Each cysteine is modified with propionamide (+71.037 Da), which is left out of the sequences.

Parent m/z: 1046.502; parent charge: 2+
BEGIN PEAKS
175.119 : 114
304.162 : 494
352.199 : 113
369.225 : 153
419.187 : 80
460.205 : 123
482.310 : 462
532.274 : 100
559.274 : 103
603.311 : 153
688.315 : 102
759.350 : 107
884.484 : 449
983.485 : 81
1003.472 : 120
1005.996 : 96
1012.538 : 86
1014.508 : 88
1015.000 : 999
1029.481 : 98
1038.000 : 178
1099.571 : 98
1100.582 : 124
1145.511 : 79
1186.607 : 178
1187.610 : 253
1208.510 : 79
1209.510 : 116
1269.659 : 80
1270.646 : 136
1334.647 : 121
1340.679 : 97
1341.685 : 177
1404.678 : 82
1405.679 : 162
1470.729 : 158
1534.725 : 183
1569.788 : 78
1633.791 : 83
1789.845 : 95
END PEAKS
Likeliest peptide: KTDDVEAM[Oxidation]SSQPALALDER, confident, 99%
Modified residues: oxidation on M8
Molecular formula: C85H142N24O35S
Intensity explained: 44%
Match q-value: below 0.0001
From protein: Microtubule-associated protein 1B (MAP1B, P46821)
Residues: 1477-1495
Organism: Homo sapiens
Interpreted peaks:
BEGIN PEAKS
175.119 : 114 [y1]
304.162 : 494 [y2]
352.199 : 113 [?]
369.225 : 153 [?]
419.187 : 80 [y3]
460.205 : 123 [b4]
482.310 : 462 [?]
532.274 : 100 [y4]
559.274 : 103 [b5]
603.311 : 153 [y5]
688.315 : 102 [b6]
759.350 : 107 [b7]
884.484 : 449 [y8]
983.485 : 81 [?]
1003.472 : 120 [?]
1005.996 : 96 [?]
1012.538 : 86 [y9]
1014.508 : 88 [?]
1015.000 : 999 [?]
1029.481 : 98 [?]
1038.000 : 178 [?]
1099.571 : 98 [y10]
1100.582 : 124 [y10 13C]
1145.511 : 79 [?]
1186.607 : 178 [y11]
1187.610 : 253 [y11 13C]
1208.510 : 79 [b11]
1209.510 : 116 [b11 13C]
1269.659 : 80 [?]
1270.646 : 136 [?]
1334.647 : 121 [?]
1340.679 : 97 [y13-CH4SO]
1341.685 : 177 [?]
1404.678 : 82 [y13]
1405.679 : 162 [?]
1470.729 : 158 [?]
1534.725 : 183 [?]
1569.788 : 78 [?]
1633.791 : 83 [?]
1789.845 : 95 [?]
END PEAKS

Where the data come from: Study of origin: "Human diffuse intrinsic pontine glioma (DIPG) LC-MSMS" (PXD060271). Organism(s): Homo sapiens. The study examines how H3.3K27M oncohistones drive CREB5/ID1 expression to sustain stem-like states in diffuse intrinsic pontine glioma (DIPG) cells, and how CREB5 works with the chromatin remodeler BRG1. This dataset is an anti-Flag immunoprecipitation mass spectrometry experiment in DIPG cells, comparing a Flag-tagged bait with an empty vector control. Protein digestion was performed with trypsin. The instrument in this experiment was Q Exactive HF; ions were fragmented by HCD.